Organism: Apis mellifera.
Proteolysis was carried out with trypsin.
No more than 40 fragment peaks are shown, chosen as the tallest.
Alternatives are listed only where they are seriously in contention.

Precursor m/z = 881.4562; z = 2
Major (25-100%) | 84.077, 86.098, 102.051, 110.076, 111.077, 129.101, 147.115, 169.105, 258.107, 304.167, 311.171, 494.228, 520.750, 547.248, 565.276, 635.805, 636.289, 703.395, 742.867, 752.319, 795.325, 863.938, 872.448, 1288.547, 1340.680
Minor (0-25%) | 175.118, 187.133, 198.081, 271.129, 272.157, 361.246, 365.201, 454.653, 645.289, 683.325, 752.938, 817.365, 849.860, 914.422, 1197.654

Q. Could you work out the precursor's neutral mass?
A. Mass (neutral) 1760.898 Da, computed as (m/z − 1.00728) × 2.

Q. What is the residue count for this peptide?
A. Peptide length = 15 residues.

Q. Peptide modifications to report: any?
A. No modifications to list.

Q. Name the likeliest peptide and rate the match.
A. EQVHADHLQETITLK, 0.99

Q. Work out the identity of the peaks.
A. 86.10 is Imm-L/I, 102.05 is a1+, 129.10 is y1-H2O+, 147.12 is y1+, 258.11 is b2+, 361.25 is y3+, 365.20 is QVH internal, 494.23 is b4+, 520.75 is b9-H2O++, 547.25 is b5-H2O+, 565.28 is b5+, 635.81 is b11-H2O++, 636.29 is b11-NH3++, 703.40 is y12++, 742.87 is b13-H2O++, 752.94 is y13++, 817.37 is b7+, 872.45 is precursor-H2O++, 1197.65 is y10+, 1288.55 is b11+

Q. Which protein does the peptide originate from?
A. MICOS complex subunit MIC60 (408548, A0A7M7LQI1), residues 478 to 492.